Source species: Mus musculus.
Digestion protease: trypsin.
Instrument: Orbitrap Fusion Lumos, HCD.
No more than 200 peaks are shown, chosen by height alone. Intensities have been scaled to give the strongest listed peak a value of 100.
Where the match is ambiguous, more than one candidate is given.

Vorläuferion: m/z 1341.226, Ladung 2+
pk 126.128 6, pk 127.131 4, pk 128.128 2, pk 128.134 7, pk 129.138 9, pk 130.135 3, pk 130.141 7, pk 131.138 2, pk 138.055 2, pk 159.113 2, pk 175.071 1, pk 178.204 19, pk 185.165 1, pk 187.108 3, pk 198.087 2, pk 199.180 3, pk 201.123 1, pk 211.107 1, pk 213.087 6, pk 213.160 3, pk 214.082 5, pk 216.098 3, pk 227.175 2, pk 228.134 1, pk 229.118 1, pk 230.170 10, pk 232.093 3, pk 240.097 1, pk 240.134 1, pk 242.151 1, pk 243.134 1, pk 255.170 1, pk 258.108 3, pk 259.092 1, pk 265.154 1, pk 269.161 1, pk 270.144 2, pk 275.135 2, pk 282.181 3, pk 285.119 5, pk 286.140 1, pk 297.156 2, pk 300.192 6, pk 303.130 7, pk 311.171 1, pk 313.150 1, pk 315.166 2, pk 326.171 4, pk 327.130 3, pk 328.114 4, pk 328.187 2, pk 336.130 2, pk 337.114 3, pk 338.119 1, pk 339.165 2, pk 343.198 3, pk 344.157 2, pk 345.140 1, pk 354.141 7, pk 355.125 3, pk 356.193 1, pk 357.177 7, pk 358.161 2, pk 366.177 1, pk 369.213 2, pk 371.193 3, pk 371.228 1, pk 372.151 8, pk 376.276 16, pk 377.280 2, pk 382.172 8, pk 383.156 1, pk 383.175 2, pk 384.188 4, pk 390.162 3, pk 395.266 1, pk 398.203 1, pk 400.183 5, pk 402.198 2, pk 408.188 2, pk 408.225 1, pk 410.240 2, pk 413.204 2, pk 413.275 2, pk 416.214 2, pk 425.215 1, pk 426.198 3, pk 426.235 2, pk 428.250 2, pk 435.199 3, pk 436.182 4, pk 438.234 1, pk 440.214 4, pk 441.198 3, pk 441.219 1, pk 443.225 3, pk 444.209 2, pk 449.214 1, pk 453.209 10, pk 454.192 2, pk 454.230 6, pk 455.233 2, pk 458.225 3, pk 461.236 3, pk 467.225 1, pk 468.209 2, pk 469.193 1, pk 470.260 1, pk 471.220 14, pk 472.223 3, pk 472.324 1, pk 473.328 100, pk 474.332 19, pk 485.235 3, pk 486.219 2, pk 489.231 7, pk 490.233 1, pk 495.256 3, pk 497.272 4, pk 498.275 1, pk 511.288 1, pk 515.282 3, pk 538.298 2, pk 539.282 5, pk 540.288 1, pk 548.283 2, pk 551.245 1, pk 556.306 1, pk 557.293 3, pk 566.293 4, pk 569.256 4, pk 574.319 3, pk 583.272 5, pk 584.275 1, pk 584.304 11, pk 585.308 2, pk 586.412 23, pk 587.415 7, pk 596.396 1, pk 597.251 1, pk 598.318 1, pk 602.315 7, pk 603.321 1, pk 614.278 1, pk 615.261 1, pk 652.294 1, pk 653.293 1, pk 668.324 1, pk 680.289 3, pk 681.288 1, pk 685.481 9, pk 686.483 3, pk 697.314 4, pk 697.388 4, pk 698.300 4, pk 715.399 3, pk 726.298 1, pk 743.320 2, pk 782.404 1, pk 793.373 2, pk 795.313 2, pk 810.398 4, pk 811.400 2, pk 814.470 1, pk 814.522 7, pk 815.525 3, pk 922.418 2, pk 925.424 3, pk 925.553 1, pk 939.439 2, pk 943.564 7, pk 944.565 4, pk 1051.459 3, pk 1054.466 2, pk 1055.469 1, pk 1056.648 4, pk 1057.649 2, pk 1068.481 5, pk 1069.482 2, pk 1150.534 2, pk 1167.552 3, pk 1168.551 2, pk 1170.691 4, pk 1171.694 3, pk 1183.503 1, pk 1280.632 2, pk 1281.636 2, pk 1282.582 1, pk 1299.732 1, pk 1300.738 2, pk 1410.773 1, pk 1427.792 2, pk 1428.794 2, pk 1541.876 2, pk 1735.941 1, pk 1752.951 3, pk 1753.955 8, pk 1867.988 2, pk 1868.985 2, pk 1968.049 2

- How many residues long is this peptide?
  Peptide length = 23 residues.

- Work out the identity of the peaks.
  473.328,y2
586.412,y3
474.332,y2+i
376.276,y1
471.220,b6-H2O
584.304,b7-H2O
230.170,tag ion
129.138,reporter
685.481,y4
372.151,b5-H2O
814.522,y5
130.141,reporter
943.564,y6
303.130,b4
602.315,b7
128.134,reporter
357.177,internal-DLQ
587.415,y3+i
489.231,b6
213.087,internal-DP
126.128,reporter
300.192,internal-SVL
454.230,internal-PDLQ
214.082,b3-H2O
583.272,internal-PDLQE
285.119,b4-H2O
328.114,internal-DPD
1056.648,y7
326.171,internal-PDL
127.131,reporter
697.388,b8-H2O
1170.691,y8
944.565,y6+i
697.314,internal-PDLQEN
1752.951,y13
461.236,a6
574.319,a7
187.108,internal-SV
232.093,b3
815.525,y5+i
199.180,internal-LI-CO
1171.694,y8+i
686.483,y4+i
441.198,internal-DPDL
258.108,internal-QE
390.162,b5
282.181,internal-SVL-H2O
213.160,internal-VL
485.235,internal-LQEN
130.135,reporter
472.223,b6-H2O+i
715.399,b8
216.098,internal-SGA
371.193,internal-LQE
131.138,reporter
1057.649,y7+i
413.275,internal-SVLI
377.280,y1+i
159.113,internal-SV-CO
128.128,reporter
1867.988,y14
1428.794,y10+i
275.135,a4
486.219,internal-DLQE
227.175,internal-LI
315.166,internal-GASV
1868.985,y14+i
1300.738,y9+i
585.308,b7-H2O+i
198.087,internal-SGA-H2O
1427.792,y10
328.187,internal-IVD
358.161,internal-EEV
455.233,internal-PDLQ+i
259.092,internal-EE
1299.732,y9
243.134,internal-LE
1735.941,y13-NH3
185.165,internal-VL-CO
603.321,b7+i
925.553,y6-H2O
228.134,internal-NL
175.071,b2
201.123,internal-DL-CO
584.275,internal-PDLQE+i
490.233,b6+i
242.151,internal-LQ
1410.773,y10-NH3
240.097,internal-QE-H2O
371.228,internal-ASVL
229.118,internal-DL
814.470,b9

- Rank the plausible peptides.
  {"SSGASVLIVDPDLQENLEEVLPK[TMT6plex]": "99%"}

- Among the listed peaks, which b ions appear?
  b2, b3, b4, b5, b6, b7, b8 and b9.

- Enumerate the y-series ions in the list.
  y1, y2, y3, y4, y5, y6, y7, y8, y9, y10, y13 and y14.

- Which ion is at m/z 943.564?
  The ion y6 gives the peak at m/z 943.564; it corresponds to the last 6 residues (EEVLPK), charge 1+.